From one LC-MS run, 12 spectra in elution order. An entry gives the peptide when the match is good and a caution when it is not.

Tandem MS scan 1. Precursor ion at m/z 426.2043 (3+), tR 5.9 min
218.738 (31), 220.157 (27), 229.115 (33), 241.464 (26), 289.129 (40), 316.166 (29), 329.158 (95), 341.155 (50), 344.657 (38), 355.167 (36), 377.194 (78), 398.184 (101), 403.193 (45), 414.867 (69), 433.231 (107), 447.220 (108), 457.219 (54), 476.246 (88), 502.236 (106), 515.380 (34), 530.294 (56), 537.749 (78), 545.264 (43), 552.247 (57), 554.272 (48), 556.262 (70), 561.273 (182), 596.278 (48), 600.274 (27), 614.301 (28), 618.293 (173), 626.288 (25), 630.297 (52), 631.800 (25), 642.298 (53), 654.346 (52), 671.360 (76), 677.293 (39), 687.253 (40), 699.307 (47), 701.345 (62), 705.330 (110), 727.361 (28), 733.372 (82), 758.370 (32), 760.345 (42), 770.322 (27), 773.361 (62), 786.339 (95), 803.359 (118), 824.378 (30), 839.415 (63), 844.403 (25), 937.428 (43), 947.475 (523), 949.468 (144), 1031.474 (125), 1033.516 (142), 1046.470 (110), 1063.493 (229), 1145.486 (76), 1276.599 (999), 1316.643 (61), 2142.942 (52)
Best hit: GRDSRSGSPMAR [90%]
Identified fragments:
229.115: y4-NH3²⁺
329.158: b3
344.657: y7-NH3²⁺
355.167: y10³⁺
377.194: y3
398.184: b4-H2O
457.219: y4-NH3
554.272: b5-H2O
561.273: y5
618.293: y6
642.298: b6-NH3
699.307: b7-NH3
705.330: y7
786.339: b8-NH3
803.359: b8
844.403: y8-NH3
1031.474: b10
1046.470: y10-NH3
1063.493: y10

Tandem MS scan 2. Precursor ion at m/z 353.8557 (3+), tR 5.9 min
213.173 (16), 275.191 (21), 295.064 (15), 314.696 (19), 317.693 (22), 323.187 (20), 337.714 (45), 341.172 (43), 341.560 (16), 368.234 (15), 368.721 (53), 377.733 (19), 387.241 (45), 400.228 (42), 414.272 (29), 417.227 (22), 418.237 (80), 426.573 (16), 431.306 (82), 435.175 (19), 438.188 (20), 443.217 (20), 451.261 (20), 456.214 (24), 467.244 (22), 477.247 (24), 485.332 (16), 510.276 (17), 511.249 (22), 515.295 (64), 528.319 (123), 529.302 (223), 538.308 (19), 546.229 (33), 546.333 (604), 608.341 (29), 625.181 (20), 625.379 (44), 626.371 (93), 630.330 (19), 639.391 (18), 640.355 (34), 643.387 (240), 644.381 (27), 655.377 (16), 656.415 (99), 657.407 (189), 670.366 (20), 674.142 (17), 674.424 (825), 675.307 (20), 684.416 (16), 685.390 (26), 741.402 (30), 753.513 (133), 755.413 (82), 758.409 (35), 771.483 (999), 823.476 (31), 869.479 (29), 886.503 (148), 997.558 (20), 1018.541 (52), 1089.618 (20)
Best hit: (ac)-MDPKDRKK [95%]
Identified fragments:
337.714: y5²⁺
377.733: y6-NH3²⁺
400.228: int(KDR)
414.272: y3-NH3
431.306: y3
528.319: y4-H2O
529.302: y4-NH3
546.333: y4
656.415: y5-H2O
657.407: y5-NH3
674.424: y5
771.483: y6
869.479: y7-NH3
886.503: y7

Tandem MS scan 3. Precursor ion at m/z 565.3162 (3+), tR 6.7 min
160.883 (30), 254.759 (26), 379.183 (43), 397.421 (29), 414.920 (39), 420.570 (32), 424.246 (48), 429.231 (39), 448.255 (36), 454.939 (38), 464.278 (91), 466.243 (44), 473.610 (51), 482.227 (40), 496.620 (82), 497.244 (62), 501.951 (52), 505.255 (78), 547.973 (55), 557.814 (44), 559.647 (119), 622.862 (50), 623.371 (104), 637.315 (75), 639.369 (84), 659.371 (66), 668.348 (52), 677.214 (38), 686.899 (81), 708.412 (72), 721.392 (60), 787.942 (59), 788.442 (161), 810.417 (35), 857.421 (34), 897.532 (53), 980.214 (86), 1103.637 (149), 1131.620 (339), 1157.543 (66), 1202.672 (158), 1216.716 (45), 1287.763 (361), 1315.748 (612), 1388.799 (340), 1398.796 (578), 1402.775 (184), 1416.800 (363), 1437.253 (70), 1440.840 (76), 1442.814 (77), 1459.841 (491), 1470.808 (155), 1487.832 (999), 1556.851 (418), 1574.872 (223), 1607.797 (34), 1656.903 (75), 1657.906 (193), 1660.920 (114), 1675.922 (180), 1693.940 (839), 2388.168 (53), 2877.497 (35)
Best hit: KRPSQRSKYLATAST [85%]
Identified fragments:
379.183: y4
557.814: b9-NH3²⁺
559.647: p-NH3³⁺
622.862: b10²⁺
787.942: b14²⁺
1103.637: a9
1131.620: b9
1287.763: a11
1315.748: b11
1388.799: a12
1398.796: b12-H2O
1416.800: b12
1459.841: a13
1470.808: b13-NH3
1487.832: b13
1556.851: b14-H2O
1574.872: b14

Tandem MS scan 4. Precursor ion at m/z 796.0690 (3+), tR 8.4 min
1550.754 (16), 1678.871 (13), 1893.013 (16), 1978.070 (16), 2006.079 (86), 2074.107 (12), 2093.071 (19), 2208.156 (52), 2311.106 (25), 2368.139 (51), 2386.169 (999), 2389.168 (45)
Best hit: AMERFGSRNGKTSKKITISDCG [60%]
Identified fragments:
1678.871: b15
1893.013: b17
2006.079: b18
2208.156: b20

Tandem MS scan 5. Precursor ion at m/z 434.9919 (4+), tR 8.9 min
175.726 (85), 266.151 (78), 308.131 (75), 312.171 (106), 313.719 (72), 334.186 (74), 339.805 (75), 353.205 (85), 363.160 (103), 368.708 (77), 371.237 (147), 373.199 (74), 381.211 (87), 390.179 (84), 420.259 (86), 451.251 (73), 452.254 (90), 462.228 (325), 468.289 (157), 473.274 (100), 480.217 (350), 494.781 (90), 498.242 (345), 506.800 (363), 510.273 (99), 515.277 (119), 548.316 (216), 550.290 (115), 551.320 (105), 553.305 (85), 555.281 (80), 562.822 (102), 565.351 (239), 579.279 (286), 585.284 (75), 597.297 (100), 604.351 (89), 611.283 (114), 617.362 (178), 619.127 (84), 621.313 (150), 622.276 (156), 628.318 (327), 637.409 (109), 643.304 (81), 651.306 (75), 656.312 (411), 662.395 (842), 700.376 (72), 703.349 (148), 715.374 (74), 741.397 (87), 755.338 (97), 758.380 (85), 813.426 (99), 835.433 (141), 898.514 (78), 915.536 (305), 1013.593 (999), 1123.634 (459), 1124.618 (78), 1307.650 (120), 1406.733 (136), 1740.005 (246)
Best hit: ATHSTVQPPRPPPPVR [90%]
Identified fragments:
371.237: y3
468.289: y4
480.217: b5-H2O
506.800: y9²⁺
548.316: y5-NH3
565.351: y5
579.279: b6-H2O
597.297: b6
662.395: y6
898.514: y8-NH3
915.536: y8
1123.634: y10-NH3

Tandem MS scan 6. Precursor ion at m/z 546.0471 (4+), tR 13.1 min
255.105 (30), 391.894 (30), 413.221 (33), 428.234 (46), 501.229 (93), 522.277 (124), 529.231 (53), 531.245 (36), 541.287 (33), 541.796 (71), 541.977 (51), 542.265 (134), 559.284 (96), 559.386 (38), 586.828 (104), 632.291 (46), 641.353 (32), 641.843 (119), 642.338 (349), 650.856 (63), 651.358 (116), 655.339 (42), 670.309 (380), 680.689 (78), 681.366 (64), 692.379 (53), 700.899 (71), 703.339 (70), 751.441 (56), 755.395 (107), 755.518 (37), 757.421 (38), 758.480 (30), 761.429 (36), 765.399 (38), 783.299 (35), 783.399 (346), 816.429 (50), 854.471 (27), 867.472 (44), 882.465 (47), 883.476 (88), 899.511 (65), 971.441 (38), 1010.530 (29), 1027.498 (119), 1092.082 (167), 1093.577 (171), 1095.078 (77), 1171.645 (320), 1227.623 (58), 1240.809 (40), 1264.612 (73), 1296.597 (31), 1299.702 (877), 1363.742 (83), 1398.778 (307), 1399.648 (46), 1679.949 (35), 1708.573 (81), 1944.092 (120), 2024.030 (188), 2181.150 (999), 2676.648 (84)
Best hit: (ac)-VDREQLVQKARLAEQAER [99%]
Identified fragments:
413.221: b3
522.277: y9²⁺
541.796: p-NH3⁴⁺
542.265: b4
632.291: y5
641.353: y11-H2O²⁺
641.843: y11-NH3²⁺
670.309: b5
703.339: y6
765.399: b6-H2O
783.399: b6
816.429: y7
854.471: a7
882.465: b7
1010.530: b8
1171.645: y10
1299.702: y11
1398.778: y12

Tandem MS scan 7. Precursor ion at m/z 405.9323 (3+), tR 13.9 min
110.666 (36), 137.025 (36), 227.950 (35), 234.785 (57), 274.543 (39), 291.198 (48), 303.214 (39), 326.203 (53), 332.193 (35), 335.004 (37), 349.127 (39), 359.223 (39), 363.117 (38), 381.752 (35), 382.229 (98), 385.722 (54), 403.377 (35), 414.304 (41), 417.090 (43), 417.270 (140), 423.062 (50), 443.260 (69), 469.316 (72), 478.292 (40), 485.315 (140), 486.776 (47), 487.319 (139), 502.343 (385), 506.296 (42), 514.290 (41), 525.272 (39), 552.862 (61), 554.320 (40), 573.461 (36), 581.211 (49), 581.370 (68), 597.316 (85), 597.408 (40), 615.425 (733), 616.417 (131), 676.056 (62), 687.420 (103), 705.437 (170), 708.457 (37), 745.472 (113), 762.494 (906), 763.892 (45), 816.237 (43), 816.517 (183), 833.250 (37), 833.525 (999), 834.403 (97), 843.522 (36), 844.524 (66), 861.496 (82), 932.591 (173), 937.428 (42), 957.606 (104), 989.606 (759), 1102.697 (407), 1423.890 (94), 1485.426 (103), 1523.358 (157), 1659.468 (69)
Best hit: ILGVAFLARKK [98%]
Identified fragments:
332.193: int(AFL)
381.752: y6²⁺
417.270: y7²⁺
485.315: y4-NH3
502.343: y4
615.425: y5
745.472: y6-NH3
762.494: y6
816.517: y7-NH3
833.525: y7
932.591: y8
989.606: y9
1102.697: y10

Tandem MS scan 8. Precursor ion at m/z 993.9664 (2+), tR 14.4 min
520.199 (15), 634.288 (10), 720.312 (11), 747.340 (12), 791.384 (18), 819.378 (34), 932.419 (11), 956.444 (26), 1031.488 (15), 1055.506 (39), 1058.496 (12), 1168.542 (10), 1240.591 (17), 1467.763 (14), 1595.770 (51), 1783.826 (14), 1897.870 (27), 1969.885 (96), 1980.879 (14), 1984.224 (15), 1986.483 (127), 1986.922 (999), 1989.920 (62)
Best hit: MRECISVHVGQAGVQMGNA [99%]
Identified fragments:
520.199: b4
720.312: b6
747.340: y8
791.384: a7
819.378: b7
932.419: y10
956.444: b8
1031.488: y11
1055.506: b9
1168.542: y12
1240.591: b11
1595.770: b15
1783.826: b17
1897.870: b18
1986.922: p

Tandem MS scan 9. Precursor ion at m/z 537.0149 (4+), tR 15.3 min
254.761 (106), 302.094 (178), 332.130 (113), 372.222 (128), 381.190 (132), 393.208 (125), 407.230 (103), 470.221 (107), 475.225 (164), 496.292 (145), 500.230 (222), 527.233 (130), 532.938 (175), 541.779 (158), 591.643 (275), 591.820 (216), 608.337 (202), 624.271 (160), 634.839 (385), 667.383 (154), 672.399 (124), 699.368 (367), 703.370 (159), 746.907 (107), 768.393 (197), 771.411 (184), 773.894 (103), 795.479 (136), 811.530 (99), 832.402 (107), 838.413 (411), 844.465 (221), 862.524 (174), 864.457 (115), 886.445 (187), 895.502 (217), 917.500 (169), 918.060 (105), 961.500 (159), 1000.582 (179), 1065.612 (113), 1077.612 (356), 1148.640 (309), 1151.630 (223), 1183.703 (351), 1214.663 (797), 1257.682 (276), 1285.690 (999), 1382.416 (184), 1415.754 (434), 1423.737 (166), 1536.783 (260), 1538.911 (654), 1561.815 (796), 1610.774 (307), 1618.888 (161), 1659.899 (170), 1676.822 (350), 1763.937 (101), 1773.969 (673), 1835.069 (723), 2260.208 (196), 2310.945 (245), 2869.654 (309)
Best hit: GDEAPNFEANTTIGRIRFH [90%]
Identified fragments:
302.094: b3
591.643: y15³⁺
634.839: y11-NH3²⁺
699.368: y12-NH3²⁺
838.413: y14²⁺
1214.663: y10
1285.690: y11
1561.815: y13

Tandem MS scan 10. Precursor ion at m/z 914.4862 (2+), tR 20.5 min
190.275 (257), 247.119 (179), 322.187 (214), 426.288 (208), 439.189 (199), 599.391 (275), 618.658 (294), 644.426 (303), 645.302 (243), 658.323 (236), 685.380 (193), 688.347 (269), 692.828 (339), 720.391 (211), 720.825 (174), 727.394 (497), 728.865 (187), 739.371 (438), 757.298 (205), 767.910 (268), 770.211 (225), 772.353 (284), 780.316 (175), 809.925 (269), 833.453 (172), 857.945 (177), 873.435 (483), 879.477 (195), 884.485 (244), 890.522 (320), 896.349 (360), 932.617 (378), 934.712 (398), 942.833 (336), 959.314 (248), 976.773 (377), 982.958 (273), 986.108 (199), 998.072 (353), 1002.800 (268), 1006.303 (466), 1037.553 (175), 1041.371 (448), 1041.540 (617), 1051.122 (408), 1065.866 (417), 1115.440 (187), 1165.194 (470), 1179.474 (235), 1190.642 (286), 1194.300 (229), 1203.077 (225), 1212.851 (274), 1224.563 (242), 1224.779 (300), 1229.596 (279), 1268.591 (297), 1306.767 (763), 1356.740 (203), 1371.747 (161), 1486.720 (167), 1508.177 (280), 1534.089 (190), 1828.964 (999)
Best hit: no confident match

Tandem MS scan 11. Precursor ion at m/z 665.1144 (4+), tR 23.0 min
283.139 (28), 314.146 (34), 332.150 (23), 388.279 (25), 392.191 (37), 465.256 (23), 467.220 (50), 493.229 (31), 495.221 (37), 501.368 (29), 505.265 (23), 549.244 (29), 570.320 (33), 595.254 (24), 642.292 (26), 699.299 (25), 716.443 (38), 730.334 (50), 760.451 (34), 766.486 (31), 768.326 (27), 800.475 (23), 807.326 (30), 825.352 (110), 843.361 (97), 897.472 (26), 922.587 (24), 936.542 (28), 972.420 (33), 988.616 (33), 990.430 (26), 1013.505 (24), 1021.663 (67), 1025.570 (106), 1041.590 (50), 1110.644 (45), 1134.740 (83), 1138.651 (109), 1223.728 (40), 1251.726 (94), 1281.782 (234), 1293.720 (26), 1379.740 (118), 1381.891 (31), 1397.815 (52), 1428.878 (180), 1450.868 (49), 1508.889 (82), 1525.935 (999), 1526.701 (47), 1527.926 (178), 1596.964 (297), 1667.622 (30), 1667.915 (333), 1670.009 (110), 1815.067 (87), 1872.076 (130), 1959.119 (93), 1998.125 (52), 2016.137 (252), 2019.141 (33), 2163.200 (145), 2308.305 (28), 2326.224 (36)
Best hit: MTVYFGSGFAAPFFIVRHQLLKK [99%]
Identified fragments:
314.146: b3-H2O
392.191: int(PFF)
495.221: b4
501.368: y4
642.292: b5
766.486: y6
768.326: b7-H2O
825.352: b8-H2O
843.361: b8
922.587: y7
936.542: y16²⁺
972.420: b9-H2O
990.430: b9
1021.663: y8
1134.740: y9
1428.878: y11
1508.889: y12-NH3
1525.935: y12
1596.964: y13
1815.067: y15
1872.076: y16
1959.119: y17
1998.125: y18-H2O
2016.137: y18
2163.200: y19

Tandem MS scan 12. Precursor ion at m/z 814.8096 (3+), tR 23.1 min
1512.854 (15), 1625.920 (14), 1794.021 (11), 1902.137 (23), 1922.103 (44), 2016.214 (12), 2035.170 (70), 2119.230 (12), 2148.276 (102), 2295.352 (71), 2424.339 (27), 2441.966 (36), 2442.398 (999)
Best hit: PGGDTIFGKIIRKEIPAKIIFE [90%]
Identified fragments:
1512.854: b14
1625.920: b15
1794.021: b17
1902.137: y16
1922.103: b18
2035.170: b19
2148.276: b20
2295.352: b21
2442.398: p

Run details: The specimen is from Mus musculus. A protease was not used on the sample before the peptides were measured. The instrument was timsTOF Pro.